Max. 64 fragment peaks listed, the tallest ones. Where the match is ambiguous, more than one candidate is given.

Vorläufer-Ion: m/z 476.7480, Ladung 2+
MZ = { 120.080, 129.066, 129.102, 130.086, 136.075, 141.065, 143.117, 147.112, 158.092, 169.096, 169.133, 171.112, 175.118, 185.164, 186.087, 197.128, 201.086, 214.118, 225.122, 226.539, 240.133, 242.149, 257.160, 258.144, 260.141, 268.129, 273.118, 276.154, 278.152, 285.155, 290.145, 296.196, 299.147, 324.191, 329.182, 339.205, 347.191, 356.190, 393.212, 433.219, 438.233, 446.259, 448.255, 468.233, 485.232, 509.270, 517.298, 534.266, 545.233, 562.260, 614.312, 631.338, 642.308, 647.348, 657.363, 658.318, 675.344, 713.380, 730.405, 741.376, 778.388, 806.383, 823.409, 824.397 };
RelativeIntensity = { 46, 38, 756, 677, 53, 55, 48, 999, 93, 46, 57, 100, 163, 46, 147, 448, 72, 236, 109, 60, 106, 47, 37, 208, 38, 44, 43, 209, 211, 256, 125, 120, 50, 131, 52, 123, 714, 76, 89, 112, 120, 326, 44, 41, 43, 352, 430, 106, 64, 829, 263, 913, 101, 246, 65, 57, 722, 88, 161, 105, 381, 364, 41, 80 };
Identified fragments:
  147.112 y1
  562.260 b4
  129.102 y1-H2O
  675.344 b5
  130.086 y1-NH3
  778.388 a6
  806.383 b6
  647.348 a5
  278.152 y2
  433.219 b3
  534.266 a4
  545.233 b4-NH3
  658.318 b5-NH3
  120.080 imm(F)
  273.118 b4-NH3++
  468.233 prec-NH3++
  260.141 y2-H2O
ID: RFEELMK 0.85 or RFEEIMK 0.15
Leucine and isoleucine cannot be told apart here.
Elemental formula: C42H69N11O12S
Bond coverage: 4 of 6
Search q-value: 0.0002
Protein: Rubrerythrin diiron-binding domain-containing protein (Ferpe_1144, H9UCK2)
Protein positions: 49-55
Neutral mass: 951.481 Da
Order not fixed by the main ion series: R1-E3

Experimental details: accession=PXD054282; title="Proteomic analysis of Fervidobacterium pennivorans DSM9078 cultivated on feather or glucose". The sample was prepared from Fervidobacterium pennivorans DSM 9078. The sample: strain: DSM 9078; genome: CP003260. Proteins were digested with trypsin. Acquired on Orbitrap Exploris 480.